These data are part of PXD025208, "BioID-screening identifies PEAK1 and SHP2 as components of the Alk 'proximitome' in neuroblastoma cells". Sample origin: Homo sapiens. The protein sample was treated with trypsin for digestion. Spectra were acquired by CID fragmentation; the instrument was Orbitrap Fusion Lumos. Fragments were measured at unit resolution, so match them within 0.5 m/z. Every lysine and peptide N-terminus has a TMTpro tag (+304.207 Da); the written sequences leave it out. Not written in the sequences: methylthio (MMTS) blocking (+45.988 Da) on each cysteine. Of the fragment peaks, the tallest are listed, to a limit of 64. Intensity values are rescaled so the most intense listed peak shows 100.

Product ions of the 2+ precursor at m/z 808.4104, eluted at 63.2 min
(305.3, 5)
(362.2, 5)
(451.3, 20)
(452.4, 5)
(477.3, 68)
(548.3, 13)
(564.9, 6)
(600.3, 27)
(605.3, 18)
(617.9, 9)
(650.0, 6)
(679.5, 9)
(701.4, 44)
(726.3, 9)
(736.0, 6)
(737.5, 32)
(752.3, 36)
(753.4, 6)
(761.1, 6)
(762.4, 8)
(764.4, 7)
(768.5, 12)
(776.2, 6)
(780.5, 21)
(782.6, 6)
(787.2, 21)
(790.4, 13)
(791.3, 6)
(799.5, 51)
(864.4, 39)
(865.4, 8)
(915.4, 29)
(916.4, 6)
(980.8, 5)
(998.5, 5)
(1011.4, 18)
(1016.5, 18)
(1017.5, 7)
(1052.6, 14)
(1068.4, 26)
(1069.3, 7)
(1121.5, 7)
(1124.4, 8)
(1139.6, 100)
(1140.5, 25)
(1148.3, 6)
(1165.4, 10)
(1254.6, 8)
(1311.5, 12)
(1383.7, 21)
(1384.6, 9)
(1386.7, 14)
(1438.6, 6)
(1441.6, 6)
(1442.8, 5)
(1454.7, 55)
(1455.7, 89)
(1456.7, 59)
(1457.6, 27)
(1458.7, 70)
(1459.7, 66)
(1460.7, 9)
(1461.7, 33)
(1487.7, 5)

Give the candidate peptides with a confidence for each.
GDAGFYTCK (almost certain, 99%)

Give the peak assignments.
y1	451.3
y2	600.3
y3	701.4
y4	864.4
y5	1011.4
y6	1068.4
y7	1139.6
y8	1254.6
b1	362.2
b2	477.3
b3	548.3
b4	605.3
b5	752.3
b6	915.4
b7	1016.5
b8	1165.4
y7-H2O	1121.5
b7-H2O	998.5
precursor-H2O++	799.5
y1 M+1	452.4
b5 M+1	753.4
y4 M+1	865.4
b6 M+1	916.4
b7 M+1	1017.5
y6 M+1	1069.3
y7 M+1	1140.5

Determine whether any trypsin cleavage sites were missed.
No, none.